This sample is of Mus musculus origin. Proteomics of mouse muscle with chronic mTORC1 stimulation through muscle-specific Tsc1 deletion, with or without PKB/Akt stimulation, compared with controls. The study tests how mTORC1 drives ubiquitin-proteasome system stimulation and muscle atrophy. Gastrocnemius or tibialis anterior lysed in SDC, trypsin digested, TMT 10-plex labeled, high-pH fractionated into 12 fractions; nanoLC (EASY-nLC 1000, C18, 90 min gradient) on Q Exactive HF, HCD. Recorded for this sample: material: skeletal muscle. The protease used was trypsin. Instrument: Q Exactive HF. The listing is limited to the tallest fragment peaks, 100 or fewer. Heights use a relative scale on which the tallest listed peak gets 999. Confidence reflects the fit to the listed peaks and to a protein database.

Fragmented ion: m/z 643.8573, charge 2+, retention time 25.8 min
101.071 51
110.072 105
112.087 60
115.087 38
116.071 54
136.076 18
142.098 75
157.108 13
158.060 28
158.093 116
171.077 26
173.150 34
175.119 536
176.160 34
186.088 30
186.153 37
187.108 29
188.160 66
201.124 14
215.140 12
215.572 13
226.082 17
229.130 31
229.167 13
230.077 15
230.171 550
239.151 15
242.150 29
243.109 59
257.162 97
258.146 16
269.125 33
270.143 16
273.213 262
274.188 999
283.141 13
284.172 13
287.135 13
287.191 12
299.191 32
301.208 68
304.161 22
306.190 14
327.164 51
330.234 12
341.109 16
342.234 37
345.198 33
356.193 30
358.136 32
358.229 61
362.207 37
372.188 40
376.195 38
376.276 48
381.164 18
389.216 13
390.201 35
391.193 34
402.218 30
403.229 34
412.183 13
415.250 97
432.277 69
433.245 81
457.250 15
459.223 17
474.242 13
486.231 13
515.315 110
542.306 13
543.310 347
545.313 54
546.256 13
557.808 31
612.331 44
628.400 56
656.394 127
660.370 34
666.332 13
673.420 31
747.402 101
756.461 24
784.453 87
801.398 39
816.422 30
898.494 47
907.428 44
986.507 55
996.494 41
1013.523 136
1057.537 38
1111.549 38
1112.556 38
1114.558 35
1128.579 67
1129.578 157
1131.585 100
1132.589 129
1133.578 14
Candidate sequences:
1. (+229.16)-AGGQLQNDVR (99%)
Mods: a TMT 6/10/11-plex tag on the N-terminus
Elemental formula: C50[13C]4H92N17[15N]O18
Explained intensity: 63%
Cleavages seen: 9 of 9
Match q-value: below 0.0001
Source protein: Nebulin-related-anchoring protein (Nrap, Q80XB4)
Protein's organism: Mus musculus
Observed mass: 1285.700 Da
Matched peaks:
y1 +R: 175.119
y2 +V: 274.188
y3 +D: 389.216
y9: 986.507
b1 +(+229.16)-A: 301.208
b2 +G: 358.229
b3 +G: 415.250
b4 +Q: 543.310
b5 +L: 656.394
b6 +Q: 784.453
b7 +N: 898.494
b8 +D: 1013.523
y1-H2O: 157.108
y1-NH3: 158.093
y2-NH3: 257.162
y3-NH3: 372.188
y4-NH3: 486.231
b8-NH3: 996.494
a1: 273.213
a2: 330.234
a4: 515.315
a5: 628.400
a6: 756.461
GQ internal: 186.088
ND internal: 230.077
QL internal: 242.150
QN internal: 243.109
LQN internal: 356.193
QND internal: 358.136
imm. Q: 101.071
imm. R-NH3: 112.087
whole tag: 230.171